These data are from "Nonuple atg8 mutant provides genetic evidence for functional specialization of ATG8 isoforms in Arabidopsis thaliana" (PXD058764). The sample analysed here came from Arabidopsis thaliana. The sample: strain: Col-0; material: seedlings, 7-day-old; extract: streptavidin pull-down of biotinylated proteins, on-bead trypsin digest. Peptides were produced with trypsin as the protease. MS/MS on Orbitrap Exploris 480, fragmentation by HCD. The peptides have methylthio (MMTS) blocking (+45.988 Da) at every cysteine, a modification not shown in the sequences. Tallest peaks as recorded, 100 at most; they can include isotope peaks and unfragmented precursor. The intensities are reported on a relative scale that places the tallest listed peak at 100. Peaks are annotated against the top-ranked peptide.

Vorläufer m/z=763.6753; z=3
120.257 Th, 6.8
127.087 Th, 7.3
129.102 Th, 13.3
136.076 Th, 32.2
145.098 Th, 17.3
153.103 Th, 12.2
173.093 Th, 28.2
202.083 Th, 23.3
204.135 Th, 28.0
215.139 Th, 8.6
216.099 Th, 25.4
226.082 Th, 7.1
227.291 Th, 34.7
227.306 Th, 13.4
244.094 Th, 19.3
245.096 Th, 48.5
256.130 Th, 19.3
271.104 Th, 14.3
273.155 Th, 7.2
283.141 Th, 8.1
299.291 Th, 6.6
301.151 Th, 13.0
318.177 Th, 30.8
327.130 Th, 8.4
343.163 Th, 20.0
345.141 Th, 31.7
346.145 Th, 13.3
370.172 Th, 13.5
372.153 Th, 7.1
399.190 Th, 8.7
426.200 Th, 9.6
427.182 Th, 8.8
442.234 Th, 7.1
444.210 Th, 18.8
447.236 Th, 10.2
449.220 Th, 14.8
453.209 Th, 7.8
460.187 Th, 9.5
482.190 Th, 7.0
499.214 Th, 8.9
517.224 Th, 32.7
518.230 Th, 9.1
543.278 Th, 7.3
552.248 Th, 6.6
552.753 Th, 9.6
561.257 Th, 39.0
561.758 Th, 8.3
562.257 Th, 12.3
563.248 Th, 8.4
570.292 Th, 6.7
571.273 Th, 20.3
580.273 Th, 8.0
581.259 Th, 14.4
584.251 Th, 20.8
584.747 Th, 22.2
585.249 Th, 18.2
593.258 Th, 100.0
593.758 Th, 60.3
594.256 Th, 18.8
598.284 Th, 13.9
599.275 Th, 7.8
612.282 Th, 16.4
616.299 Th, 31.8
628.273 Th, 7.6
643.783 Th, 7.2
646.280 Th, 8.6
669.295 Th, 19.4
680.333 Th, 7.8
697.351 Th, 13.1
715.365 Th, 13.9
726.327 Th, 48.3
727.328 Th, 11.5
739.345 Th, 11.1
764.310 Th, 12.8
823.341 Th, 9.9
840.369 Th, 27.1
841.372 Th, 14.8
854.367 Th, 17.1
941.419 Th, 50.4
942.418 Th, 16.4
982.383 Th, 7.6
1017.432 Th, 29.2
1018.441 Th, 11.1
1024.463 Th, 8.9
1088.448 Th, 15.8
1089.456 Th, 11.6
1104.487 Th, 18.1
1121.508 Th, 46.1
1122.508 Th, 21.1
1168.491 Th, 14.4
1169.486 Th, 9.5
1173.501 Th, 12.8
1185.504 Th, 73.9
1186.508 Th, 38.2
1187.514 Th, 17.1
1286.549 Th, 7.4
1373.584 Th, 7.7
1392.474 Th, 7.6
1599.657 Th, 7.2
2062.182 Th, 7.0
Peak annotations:
129.102,y1-18
136.076,immonium Y
145.098,a2
173.093,b2
202.083,internal-SN
204.135,y2
216.099,internal-TN
226.082,internal-NE-18
244.094,internal-NE
245.096,internal-PM(+15.99)
256.130,b3-18
301.151,y3-17
318.177,y3
327.130,internal-TNE-18
343.163,internal-NEV
345.141,internal-TNE
346.145,internal-TPM(+15.99)
370.172,b4-18
444.210,internal-TNEV
449.220,y4
460.187,internal-PM(+15.99)TN
499.214,b5-18
517.224,b5
518.230,b5 iso1
561.257,y11-64^2
561.758,y11-64^2 iso1
584.251,y11-18^2
584.747,y11-17^2
585.249,y11-17^2 iso1
593.258,y11^2
593.758,y11^2 iso1
594.256,y11^2 iso2
598.284,b6-18
599.275,b6-17
612.282,y5
616.299,b6
643.783,y12^2
669.295,y6
697.351,b7-18
715.365,b7
726.327,y7
727.328,y7 iso1
823.341,y8-17
840.369,y8
841.372,y8 iso1
941.419,y9
942.418,y9 iso1
1088.448,y10
1089.456,y10 iso1
1121.508,y11-64
1122.508,y11-64 iso1
1168.491,y11-17
1169.486,y11-17 iso1
1185.504,y11
1186.508,y11 iso1
1187.514,y11 iso2
1286.549,y12
1373.584,y13
Best candidate: ATTNEVVSNSTPM(+15.99)TNGGYMNGK (0.99)
Calculated monoisotopic mass: 2288.0049 Da | Error: -0.4 ppm | Share of listed intensity explained: 75% | Bonds covered: 16 of 21 | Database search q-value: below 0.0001 | Residues the ladder does not order: A1-T2, T3-E5, S8-N9, G21-K22